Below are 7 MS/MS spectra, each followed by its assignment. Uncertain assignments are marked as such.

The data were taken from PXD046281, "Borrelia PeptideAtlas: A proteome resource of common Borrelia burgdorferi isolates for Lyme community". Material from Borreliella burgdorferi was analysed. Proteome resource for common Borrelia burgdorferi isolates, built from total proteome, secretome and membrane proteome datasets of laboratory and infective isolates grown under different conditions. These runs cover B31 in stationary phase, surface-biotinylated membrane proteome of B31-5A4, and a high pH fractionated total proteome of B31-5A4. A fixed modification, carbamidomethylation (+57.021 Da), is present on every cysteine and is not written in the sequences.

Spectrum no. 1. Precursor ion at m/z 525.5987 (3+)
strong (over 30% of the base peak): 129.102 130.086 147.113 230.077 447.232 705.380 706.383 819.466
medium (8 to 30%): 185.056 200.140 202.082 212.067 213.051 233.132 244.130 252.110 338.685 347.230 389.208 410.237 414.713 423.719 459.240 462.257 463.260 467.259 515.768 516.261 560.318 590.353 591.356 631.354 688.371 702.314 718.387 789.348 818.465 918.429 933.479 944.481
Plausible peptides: no reliable match

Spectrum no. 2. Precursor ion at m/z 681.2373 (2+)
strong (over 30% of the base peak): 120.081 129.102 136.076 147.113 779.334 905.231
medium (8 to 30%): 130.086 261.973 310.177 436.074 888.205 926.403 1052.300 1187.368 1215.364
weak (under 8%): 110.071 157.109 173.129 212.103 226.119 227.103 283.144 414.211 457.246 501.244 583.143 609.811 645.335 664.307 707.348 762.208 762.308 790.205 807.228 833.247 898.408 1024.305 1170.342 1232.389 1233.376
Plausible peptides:
1. (+42.01)-T(+79.97)NIGS(+79.97)N(+0.98)N(+0.98)FYK	tentative, 50%
2. (+42.01)-T(+79.97)N(+0.98)IGS(+79.97)NN(+0.98)FYK	doubtful, 30%
3. (+42.01)-T(+79.97)N(+0.98)IGS(+79.97)N(+0.98)NFYK	doubtful, 15%
Ion assignments under the best match: 120.08 is immonium F, 129.10 is y1-H2O, 130.09 is y1-NH3, 136.08 is immonium Y, 147.11 is y1, 310.18 is y2, 457.25 is y3, 762.21 is a6, 790.21 is b6, 888.21 is b7-NH3, 905.23 is b7, 1024.31 is a8, 1052.30 is b8, 1187.37 is a9, 1215.36 is b9

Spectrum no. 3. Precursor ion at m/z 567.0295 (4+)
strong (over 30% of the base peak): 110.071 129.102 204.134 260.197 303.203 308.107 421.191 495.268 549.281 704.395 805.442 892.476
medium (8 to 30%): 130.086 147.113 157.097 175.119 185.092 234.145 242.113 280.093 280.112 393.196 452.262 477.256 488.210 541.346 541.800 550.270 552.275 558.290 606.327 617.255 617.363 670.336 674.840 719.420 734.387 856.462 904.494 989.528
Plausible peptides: not identified

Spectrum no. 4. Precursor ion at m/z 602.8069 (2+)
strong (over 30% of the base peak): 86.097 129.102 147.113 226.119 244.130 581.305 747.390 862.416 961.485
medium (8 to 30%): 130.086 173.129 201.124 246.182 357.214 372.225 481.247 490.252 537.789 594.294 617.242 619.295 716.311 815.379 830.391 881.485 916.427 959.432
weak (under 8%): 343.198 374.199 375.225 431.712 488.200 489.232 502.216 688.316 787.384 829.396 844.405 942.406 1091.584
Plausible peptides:
1. (+42.01)-SLVDKEDEVK isolated at M+1	confident, 99%
Bonds covered: 9 of 9
Ion assignments: 86.10 is immonium L/I, 129.10 is y1-H2O, 130.09 is y1-NH3, 147.11 is y1, 244.13 is int DK, 246.18 is y2, 343.20 is int VDK, 357.21 is y3-H2O, 374.20 is y6++, 375.23 is y3, 431.71 is y7++, 481.25 is y8++, 488.20 is int DKED, 490.25 is y4, 502.22 is int KEDE, 537.79 is y9++, 619.30 is y5, 747.39 is y6, 829.40 is b7, 830.39 is b7 isotope, 844.41 is y7-H2O, 862.42 is y7, 961.49 is y8

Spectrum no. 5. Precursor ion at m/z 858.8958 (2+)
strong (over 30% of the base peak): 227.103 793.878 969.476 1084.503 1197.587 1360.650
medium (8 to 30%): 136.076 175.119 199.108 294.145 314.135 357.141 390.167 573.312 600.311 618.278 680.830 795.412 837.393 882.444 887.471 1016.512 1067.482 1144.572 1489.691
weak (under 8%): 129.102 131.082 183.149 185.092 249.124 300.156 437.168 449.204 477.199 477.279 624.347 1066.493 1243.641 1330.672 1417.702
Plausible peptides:
1. (+42.01)-SPEYLDSSGNFSSKR isolated at M+1	confident, 99%
Bonds covered: 11 of 14
Ion assignments: 136.08 is immonium Y, 175.12 is y1, 199.11 is a2, 227.10 is b2, 390.17 is int PEY, 477.28 is y4, 618.28 is int PEYLD, 624.35 is y5, 680.83 is y12++, 793.88 is y14++, 795.41 is y7, 882.44 is y8, 969.48 is y9, 1066.49 is y10-H2O, 1067.48 is y10-NH3, 1084.50 is y10, 1197.59 is y11, 1360.65 is y12, 1489.69 is y13

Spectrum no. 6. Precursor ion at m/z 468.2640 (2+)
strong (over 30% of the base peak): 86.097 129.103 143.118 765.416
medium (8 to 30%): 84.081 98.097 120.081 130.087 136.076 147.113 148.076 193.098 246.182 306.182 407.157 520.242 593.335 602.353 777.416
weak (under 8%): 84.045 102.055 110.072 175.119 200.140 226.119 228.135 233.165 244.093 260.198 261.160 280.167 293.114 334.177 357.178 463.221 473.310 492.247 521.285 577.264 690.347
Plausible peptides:
1. AYN(+0.98)GIGLVK	confident, 99%
Bonds covered: 5 of 8
Ion assignments: 84.08 is immonium K-NH3, 86.10 is immonium L/I, 129.10 is y1-H2O, 130.09 is y1-NH3, 136.08 is immonium Y, 147.11 is y1, 228.14 is int GIG, 246.18 is y2, 407.16 is b4, 492.25 is a5, 520.24 is b5, 577.26 is b6, 690.35 is b7

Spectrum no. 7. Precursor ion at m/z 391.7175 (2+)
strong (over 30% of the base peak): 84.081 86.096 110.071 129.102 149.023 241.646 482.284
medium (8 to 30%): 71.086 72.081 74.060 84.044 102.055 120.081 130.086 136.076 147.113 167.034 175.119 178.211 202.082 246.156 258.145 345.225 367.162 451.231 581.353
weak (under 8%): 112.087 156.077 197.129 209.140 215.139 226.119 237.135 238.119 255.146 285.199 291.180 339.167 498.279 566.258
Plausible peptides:
1. (+42.01)-GTVHVAR isolated at M+1	fairly confident, 90%
Bonds covered: 5 of 6
Ion assignments: 72.08 is immonium V, 74.06 is immonium T, 110.07 is immonium H, 112.09 is immonium R-NH3, 175.12 is y1, 241.65 is y4++, 246.16 is y2, 291.18 is y5++, 345.23 is y3, 482.28 is y4, 581.35 is y5